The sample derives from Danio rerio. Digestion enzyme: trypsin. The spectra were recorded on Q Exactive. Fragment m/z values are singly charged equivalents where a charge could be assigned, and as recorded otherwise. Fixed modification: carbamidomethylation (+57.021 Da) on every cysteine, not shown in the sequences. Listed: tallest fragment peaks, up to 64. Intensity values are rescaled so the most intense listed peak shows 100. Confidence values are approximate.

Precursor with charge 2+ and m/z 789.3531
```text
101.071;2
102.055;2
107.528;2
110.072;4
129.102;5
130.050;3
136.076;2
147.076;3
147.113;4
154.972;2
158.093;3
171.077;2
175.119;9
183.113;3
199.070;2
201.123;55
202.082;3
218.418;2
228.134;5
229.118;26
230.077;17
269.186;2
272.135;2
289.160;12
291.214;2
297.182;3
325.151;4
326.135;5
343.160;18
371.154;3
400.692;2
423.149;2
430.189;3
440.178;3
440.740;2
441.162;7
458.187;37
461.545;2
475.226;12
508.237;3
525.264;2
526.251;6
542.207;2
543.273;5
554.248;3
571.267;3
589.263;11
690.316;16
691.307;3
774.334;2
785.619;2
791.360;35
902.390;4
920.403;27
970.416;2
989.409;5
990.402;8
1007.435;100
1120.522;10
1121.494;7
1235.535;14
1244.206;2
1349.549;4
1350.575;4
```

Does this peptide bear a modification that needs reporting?
No, there is none to report.

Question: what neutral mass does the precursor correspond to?
Using (m/z − 1.00728) × 2, the mass is 1576.692 Da.

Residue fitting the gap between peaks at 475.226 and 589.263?
The distance between the peaks is 114.037, which fits the residue mass of asparagine (N), 114.043.

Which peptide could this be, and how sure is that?
DLNDLSETTNGENR, 0.99

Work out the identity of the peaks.
ion	m/z
y9	1007.435
a2	201.123
b4	458.187
y7	791.360
y8	920.403
b2	229.118
b3	343.160
internal ND	230.077
y6	690.316
y11	1235.535
y4	475.226
y2	289.160
y5	589.263
y10	1120.522
y1	175.119
y9-NH3	990.402
b4-NH3	441.162
b3-NH3	326.135
a5	543.273
internal LN	228.134
b3-H2O	325.151
y8-H2O	902.390
b4-H2O	440.178
a4	430.189
internal ND-CO	202.082
b5	571.267
y1-NH3	158.093
b5-NH3	554.248
y7-NH3	774.334
Imm-E	102.055
y2-NH3	272.135

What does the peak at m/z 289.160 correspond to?
The peak at m/z 289.160 is the ion y2, which here means the last 2 residues (NR), charge 1+.

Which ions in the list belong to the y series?
y1, y2, y4, y5, y6, y7, y8, y9, y10 and y11.

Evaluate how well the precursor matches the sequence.
Since the calculated m/z is 789.3555, the error works out to -3.1 ppm.

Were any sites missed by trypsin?
The peptide contains none.